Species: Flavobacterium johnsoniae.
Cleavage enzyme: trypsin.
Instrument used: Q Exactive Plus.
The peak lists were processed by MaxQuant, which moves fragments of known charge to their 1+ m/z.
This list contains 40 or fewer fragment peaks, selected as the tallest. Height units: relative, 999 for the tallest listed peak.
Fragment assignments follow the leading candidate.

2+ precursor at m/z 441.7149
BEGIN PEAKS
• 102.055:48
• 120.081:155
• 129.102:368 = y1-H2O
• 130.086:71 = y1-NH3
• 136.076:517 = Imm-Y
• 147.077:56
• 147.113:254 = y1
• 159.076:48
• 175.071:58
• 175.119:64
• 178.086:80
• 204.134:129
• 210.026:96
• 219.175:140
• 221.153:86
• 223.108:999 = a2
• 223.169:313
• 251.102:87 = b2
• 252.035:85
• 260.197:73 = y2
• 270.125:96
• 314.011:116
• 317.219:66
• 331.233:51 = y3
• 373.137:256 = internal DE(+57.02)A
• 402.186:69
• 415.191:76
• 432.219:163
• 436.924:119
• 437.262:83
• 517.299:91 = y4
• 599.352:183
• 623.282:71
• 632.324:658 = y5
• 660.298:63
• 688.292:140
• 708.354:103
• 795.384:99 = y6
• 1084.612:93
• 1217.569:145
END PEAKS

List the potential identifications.
SYDE(+57.02)AIK
Certainty: 85%
Lower-ranked matches: none

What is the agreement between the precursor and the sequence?
m/z calculated: 441.7138. Resulting error: +2.5 ppm.